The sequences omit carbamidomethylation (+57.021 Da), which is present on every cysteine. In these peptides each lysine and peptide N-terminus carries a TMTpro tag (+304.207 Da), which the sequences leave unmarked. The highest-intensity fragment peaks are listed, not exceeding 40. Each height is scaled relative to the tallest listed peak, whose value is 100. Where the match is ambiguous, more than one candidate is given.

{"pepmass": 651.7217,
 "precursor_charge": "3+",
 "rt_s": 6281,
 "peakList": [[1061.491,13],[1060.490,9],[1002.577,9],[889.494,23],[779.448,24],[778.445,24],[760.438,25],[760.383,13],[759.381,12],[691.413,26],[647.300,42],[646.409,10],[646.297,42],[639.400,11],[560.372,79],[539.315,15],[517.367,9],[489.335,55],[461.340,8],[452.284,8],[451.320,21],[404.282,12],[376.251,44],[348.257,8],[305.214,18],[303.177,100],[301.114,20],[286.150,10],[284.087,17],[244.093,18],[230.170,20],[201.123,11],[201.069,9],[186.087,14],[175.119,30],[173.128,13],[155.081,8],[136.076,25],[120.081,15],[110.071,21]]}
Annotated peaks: 451.320 is y1+ +K | 639.400 is y3+ +ST | 404.282 is b1+ +V | 517.367 is b2+ +I | 646.409 is b3+ +E | 889.494 is b5+ +NE | 1002.577 is b6+ +L | 305.214 is tag ion
Match: VIENELIQASTK [90%]
PTMs: only the fixed ones
Precursor mass error: -0.3 ppm
Backbone bonds with an ion: 7 of 11
From protein: T-cell activation inhibitor, mitochondrial (TCAIM, Q8N3R3)
Position in protein: 420-431
Precursor neutral mass: 1952.143 Da
Residues the ladder does not order: N4-E5, I7-A9, S10-T11
Probable second peptide in the scan: AIAMSLGQDIPMDQR/3 at m/z 650.67, with 175.119 is y1+ | 303.177 is y2+ | 489.335 is b2+ | 560.372 is b3+ | 646.297 is y5+ | 691.413 is b4+ | 759.381 is y6+ | 778.445 is b5+

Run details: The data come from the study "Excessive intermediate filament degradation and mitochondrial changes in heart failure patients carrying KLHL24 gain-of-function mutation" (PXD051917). Sample: Homo sapiens. The peptides come from proteins digested with trypsin. The measurements used Orbitrap Exploris 480 as the mass spectrometer and HCD for fragmentation.